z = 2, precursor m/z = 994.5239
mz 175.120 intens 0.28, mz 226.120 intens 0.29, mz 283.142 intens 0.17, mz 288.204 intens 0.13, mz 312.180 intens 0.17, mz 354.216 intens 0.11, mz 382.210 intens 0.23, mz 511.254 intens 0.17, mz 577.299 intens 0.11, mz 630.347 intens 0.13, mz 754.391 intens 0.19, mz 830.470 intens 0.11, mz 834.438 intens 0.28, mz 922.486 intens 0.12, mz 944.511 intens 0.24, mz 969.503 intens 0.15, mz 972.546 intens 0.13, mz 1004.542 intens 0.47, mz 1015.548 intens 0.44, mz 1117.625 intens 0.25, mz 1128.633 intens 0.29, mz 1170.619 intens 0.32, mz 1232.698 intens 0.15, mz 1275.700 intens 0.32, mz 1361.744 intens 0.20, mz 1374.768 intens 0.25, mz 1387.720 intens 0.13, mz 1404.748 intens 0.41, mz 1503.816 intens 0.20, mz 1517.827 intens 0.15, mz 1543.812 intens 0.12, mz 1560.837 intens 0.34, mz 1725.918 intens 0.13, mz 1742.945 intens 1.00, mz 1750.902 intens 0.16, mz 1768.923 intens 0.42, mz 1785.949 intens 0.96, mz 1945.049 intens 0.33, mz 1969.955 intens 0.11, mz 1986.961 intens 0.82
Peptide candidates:
  TTPQGVEFLANSLFK[+43.0058]HR 90%
Modifications: carbamylation on K15
Precursor error: +2.9 ppm
Share of listed intensity explained: 49%
Backbone bonds with an ion: 12 of 16
Measured neutral mass: 1987.033 Da
Order not fixed by the main ion series: P3-Q4, S12-L13, F14-K15
Annotation:
| m/z | ion |
|---|---|
| 175.12 | y(1) |
| 226.12 | int(PQ) |
| 283.14 | int(PQG) |
| 312.18 | y(2) |
| 382.21 | int(PQGV) |
| 511.25 | int(PQGVE) |
| 630.35 | y(4) |
| 830.47 | y(6) |
| 944.51 | y(7) |
| 1015.55 | y(8) |
| 1128.63 | y(9) |
| 1275.70 | y(10) |
| 1387.72 | y(11)-NH3 |
| 1404.75 | y(11) |
| 1503.82 | y(12) |
| 1543.81 | y(13)-NH3 |
| 1560.84 | y(13) |
| 1768.92 | y(15)-NH3 |
| 1785.95 | y(15) |

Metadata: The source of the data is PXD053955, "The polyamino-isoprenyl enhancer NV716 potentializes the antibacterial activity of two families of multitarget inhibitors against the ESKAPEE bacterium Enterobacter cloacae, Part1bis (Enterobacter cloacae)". Sampled organism(s): Enterobacter cloacae. The sample: strain: ATCC 23355; material: cell lysate; extract: streptavidin enrichment of click-labelled proteins. The protease here was trypsin. The spectra were recorded on Q Exactive Plus. Fragment m/z values are singly charged equivalents where a charge could be assigned, and as recorded otherwise.